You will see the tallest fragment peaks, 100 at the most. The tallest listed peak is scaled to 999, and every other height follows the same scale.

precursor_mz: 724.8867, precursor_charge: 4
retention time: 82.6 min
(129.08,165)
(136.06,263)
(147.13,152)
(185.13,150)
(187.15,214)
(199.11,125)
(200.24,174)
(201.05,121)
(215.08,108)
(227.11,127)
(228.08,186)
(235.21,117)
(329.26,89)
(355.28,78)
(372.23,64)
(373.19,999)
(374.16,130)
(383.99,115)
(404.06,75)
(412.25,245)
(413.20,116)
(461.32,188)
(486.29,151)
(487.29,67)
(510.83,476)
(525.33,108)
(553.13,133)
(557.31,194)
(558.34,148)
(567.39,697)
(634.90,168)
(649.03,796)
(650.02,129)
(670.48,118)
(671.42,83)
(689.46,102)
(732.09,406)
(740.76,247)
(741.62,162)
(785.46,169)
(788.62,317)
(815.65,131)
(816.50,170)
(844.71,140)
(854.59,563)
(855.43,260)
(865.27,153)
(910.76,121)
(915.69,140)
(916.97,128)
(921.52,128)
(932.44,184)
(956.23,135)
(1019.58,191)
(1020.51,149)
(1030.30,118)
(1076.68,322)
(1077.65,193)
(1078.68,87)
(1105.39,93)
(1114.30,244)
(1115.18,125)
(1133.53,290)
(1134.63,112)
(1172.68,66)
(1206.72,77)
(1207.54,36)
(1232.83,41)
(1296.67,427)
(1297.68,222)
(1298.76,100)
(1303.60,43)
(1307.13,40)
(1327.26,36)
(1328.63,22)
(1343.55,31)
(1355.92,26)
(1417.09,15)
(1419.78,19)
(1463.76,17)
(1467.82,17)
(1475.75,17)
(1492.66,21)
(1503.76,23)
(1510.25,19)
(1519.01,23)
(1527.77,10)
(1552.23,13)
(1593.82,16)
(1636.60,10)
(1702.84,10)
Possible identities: {"TLSHRNPDVLYPSLNIGSFDLAIPEK": 0.99}
Backbone bonds with an ion: 18 of 25
Protein: Alpha-1,3/1,6-mannosyltransferase ALG2 (Alg2, Q9DBE8)
Location: 190-215
Taxon: Mus musculus
Measured neutral mass: 2895.518 Da
Order not shown by the fragments: T1-L2, S3-D8, P24-E25
What each peak is: 129.08: y1-18, 136.06: Y immonium, 147.13: y1, 187.15: a2 or y3^2, 215.08: b2, 373.19: y3, 374.16: y3 13C, 461.32: b8^2, 486.29: y4, 487.29: y4 13C, 510.83: b9^2, 557.31: y5, 567.39: b10^2, 649.03: b11^2, 670.48: y6, 732.09: b13-18^2, 740.76: b13^2, 785.46: y7, 788.62: b14-18^2, 854.59: b15^2, 921.52: b8, 932.44: y8, 1019.58: y9, 1076.68: y10, 1077.65: y10 13C, 1114.30: b20^2, 1133.53: b10, 1134.63: b10 13C, 1172.68: y11-17, 1296.67: b11, 1297.68: b11 13C, 1303.60: y12, 1503.76: y14, 1593.82: b14

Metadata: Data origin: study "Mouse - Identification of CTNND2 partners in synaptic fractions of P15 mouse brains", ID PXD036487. This one is from Mus musculus. Peptides were produced with trypsin as the protease. Spectra were acquired by HCD fragmentation; the instrument was Orbitrap Fusion. Fragment tolerance: 0.5 m/z.